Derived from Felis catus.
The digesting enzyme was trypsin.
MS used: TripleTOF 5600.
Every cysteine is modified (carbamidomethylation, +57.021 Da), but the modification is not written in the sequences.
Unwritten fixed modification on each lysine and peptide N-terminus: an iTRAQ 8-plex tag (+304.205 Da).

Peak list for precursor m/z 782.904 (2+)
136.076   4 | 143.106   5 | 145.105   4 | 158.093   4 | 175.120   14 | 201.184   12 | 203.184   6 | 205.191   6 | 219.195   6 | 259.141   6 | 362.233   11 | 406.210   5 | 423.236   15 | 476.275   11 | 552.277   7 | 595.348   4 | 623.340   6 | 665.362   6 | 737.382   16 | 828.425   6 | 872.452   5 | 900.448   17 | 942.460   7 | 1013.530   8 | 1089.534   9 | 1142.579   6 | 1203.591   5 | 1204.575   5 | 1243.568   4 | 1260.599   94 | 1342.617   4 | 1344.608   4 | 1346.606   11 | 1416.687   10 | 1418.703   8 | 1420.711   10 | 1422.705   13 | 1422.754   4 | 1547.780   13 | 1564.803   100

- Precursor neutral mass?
  Multiplying (m/z − 1.00728) by 2 gives a neutral mass of 1563.793 Da.

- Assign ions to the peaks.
  Imm-Y (136.076); y1-NH3 (158.093); y1 (175.120); y2-NH3 (259.141); b1 (362.233); y3-NH3 (406.210); y3 (423.236); b2 (476.275); y4 (552.277); a3 (595.348); b3 (623.340); y5 (665.362); b4 (737.382); y6 (828.425); a5 (872.452); b5 (900.448); y7 (942.460); b6 (1013.530); y8 (1089.534); b7 (1142.579); y9 (1203.591); prec (1564.803)

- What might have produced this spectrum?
  GNFNYIEFTR
Confidence in the match: 0.99

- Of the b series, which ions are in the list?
  b1, b2, b3, b4, b5, b6 and b7.

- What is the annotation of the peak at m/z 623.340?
  m/z 623.340 is labelled b3, which refers to the first 3 residues (GNF), charge 1+.

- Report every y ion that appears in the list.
  y1, y3, y4, y5, y6, y7, y8 and y9.

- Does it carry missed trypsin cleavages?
  Count: 0.